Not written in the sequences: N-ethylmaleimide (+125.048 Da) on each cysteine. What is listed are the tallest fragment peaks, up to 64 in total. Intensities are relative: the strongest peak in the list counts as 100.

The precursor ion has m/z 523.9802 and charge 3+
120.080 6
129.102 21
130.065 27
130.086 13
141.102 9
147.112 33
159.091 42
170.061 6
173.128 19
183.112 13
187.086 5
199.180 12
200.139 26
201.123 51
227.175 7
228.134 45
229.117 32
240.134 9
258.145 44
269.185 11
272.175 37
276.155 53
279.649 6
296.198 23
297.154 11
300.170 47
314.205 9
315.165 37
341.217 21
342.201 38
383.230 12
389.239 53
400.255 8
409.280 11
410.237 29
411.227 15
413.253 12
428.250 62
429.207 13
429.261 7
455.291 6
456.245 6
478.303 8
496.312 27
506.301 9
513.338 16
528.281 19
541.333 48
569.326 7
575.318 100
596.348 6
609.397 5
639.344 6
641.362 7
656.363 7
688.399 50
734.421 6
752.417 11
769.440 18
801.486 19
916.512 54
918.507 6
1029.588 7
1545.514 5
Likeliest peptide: LSLNLLDLIWLEK (confidence 99%)
Chemical formula: C75H124N16O20; Mass error: +0.6 ppm; Bonds covered: 11 of 12; Order not fixed by the main ion series: L1-S2
Annotation: 147.112 is y1; 276.155 is y2; 389.239 is y3; 575.318 is y4; 688.399 is y5; 801.486 is y6; 916.512 is y7; 1029.588 is y8; 201.123 is b2; 314.205 is b3; 428.250 is b4; 541.333 is b5; 769.440 is b7; 129.102 is y1-H2O; 130.086 is y1-NH3; 258.145 is y2-H2O; 279.649 is y4-NH3²⁺; 506.301 is y8-H2O²⁺; 183.112 is b2-H2O; 296.198 is b3-H2O; 410.237 is b4-H2O; 411.227 is b4-NH3; 752.417 is b7-NH3; 173.128 is a2; 400.255 is a4; 513.338 is a5; 199.180 is int LL-CO; 200.139 is int LN-CO; 227.175 is int LL; 228.134 is int LN; 229.117 is int LD; 272.175 is int IW-CO; 297.154 is int SLN-H2O; 300.170 is int IW; 315.165 is int SLN; 341.217 is int LNL; 342.201 is int LLD; 413.253 is int LIW; 456.245 is int NLLD; 528.281 is int DLIW; 159.091 is imm. W

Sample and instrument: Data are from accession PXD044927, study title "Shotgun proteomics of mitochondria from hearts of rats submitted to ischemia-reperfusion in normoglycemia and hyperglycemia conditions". The sample was obtained from Rattus norvegicus. Conditions of this sample: material: cardiac mitochondria; treatment: ex vivo ischemia-reperfusion; medium: hyperglycemic Krebs-Henseleit buffer. Digestion protease: trypsin. Mass spectrometer: Q Exactive HF.